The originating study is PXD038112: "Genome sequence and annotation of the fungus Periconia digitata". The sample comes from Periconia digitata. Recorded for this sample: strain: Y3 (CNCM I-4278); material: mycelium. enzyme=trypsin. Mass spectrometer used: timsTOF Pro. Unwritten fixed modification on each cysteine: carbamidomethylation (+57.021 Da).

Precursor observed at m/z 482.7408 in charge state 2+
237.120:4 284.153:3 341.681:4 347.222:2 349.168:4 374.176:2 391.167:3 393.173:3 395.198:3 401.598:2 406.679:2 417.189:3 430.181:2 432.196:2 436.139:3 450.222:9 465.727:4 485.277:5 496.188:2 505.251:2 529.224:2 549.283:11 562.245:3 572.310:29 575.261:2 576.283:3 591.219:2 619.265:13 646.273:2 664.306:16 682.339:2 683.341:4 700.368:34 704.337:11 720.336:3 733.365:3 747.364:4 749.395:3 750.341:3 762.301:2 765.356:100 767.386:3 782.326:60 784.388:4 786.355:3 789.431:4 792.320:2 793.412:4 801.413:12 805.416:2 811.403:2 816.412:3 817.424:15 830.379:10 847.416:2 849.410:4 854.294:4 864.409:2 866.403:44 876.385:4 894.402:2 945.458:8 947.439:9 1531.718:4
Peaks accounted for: y5 485.277, y6 +S 572.310, y7 +Q 700.368, y8 +T 801.413, b3 +YTQ 393.173, b8 849.410, y7-NH3 683.341, y7-H2O(2+) 341.681, y8-NH3 784.388, a2 237.120
Plausible peptides:
  YTQSGGVRP 0.99
Elemental formula: C41H65N13O14
Mass error: -10.7 ppm
Share of listed intensity explained: 20%
Backbone bonds with an ion: 5 of 8
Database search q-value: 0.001
Taxon: Periconia digitata
Neutral mass: 963.467 Da
Peptide ends: one end was not made by the enzyme